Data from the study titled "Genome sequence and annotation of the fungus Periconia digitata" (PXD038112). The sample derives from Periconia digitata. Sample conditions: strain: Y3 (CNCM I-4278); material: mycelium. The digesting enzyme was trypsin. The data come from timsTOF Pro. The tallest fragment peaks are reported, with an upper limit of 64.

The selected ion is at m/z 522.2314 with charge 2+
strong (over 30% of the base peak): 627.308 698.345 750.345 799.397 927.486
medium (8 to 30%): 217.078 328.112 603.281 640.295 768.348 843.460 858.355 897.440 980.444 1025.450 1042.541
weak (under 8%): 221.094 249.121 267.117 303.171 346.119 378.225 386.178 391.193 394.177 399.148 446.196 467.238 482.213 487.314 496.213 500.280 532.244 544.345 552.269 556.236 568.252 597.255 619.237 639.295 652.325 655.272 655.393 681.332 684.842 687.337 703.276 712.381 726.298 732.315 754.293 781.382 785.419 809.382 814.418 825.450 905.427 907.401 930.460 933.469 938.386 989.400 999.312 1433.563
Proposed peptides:
1. DETAYGYPK - 0.90
Calculated monoisotopic mass: 1042.4607 Da
Intensity explained: 46%
Bonds covered: 3 of 8
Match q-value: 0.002
Order taken from the database: D1-E2, Y5-K9
Marked peaks: 799.397 = y7, 698.345 = y6, 627.308 = y5, 217.078 = a2, 328.112 = b3-H2O, 391.193 = y7-H2O++, 399.148 = b4-H2O, 681.332 = y6-NH3, 781.382 = y7-H2O, 346.119 = b3, 221.094 = int(YG), 619.237 = b6-H2O